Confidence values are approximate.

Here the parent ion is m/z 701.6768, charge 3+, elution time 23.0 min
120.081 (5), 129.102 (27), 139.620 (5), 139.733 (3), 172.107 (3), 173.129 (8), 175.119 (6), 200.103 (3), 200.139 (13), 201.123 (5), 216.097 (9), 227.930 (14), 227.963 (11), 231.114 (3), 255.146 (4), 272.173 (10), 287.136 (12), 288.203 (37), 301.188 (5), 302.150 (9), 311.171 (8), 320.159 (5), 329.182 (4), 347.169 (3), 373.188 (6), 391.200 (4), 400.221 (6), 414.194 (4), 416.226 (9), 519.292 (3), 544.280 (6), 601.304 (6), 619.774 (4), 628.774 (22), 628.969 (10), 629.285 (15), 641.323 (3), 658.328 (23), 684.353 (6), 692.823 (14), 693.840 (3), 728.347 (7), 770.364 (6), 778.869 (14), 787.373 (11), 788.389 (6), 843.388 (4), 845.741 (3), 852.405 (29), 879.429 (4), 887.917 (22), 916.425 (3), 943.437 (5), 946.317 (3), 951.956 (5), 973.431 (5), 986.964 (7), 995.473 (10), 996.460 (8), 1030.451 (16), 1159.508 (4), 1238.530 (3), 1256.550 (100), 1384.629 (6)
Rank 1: ISQAFTAKPEGGEEGGQGSPR (0.99)
PTMs: none; Monoisotopic mass: 2102.0029 Da; Intensity explained: 72%; Cleavages seen: 19 of 20; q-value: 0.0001; Protein's organism: Heterocephalus glaber; Observed mass: 2102.009 Da; Order taken from the database: G18-S19
Annotated peaks: 1256.550 y(13) | 852.405 y(17)++ | 658.328 y(7) | 887.917 y(18)++ | 628.774 y(13)++ | 1030.451 y(11) | 778.869 y(16)++ | 692.823 y(14)++ | 200.139 int AK | 287.136 int SQA | 787.373 y(8) | 995.473 y(20)++ | 272.173 y(2) | 302.150 int AFT-H2O | 216.097 int SQ | 416.226 y(4) | 173.129 a(2) | 311.171 b(3)-H2O | 986.964 y(20)-NH3++ | 728.347 y(15)++ | 1384.629 y(14) | 175.119 y(1) | 601.304 y(6) | 400.221 b(4) | 770.364 y(16)-NH3++ | 544.280 y(5) | 973.431 y(10) | 943.437 y(19)-NH3++ | 120.081 imm F | 320.159 int AFT | 301.188 a(3) | 201.123 b(2) | 951.956 y(19)++ | 1159.508 y(12) | 255.146 y(2)-NH3 | 619.774 y(13)-H2O++ | 391.200 int AFTA | 329.182 b(3) | 843.388 y(17)-H2O++ | 916.425 y(9) | 1238.530 y(13)-H2O | 200.103 y(4)-NH3++ | 347.169 int QAF

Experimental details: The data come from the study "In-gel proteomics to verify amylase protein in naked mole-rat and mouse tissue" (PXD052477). Organisms in this study: Mus musculus and Heterocephalus glaber. Conditions of this sample: extract: in-gel tryptic digest. For digestion, trypsin was used. Acquisition details: instrument Orbitrap Exploris 480, fragmentation HCD.